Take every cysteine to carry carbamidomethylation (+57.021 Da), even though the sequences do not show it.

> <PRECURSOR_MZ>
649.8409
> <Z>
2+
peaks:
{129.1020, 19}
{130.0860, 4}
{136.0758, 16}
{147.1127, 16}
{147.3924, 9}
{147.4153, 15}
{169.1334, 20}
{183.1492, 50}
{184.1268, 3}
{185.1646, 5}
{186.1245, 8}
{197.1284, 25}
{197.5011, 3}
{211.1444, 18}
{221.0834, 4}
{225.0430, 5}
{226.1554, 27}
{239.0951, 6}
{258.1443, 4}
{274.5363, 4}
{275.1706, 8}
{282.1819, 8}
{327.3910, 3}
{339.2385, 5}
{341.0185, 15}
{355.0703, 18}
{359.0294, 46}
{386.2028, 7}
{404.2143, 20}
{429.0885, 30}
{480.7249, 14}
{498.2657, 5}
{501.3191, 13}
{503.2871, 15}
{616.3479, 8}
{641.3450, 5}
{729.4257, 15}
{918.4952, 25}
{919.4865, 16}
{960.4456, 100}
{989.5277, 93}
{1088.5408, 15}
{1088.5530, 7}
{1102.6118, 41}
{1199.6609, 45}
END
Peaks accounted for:
147.1127 y1
404.2143 y4
960.4456 y9
480.7249 y9^2+
1088.5408 y10
211.1444 b2
339.2385 b3
129.1020 y1-H2O
130.0860 y1-NH3
386.2028 y4-H2O
183.1492 a2
Top candidate: LPKPWSDADAAK [90%]
Calculated mass: 1297.6667 Da; Mass error: +0.5 ppm; Share of listed intensity explained: 32%; From protein: E1 ubiquitin-activating enzyme (LOC113501820, A0A7E5WEQ8); Residues: 339-350; Taxon: Trichoplusia ni

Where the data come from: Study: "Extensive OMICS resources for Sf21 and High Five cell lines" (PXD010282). The study covers Spodoptera frugiperda and Trichoplusia ni. The sample: strain: High Five; material: cells; extract: tryptic peptides, high pH reversed-phase prefractionated; method: MaxQuant Andromeda peak list, HCD FTMS. Digestion was done with trypsin. Peaks come from MaxQuant's processed lists, in which most multiply charged fragments are given as 1+.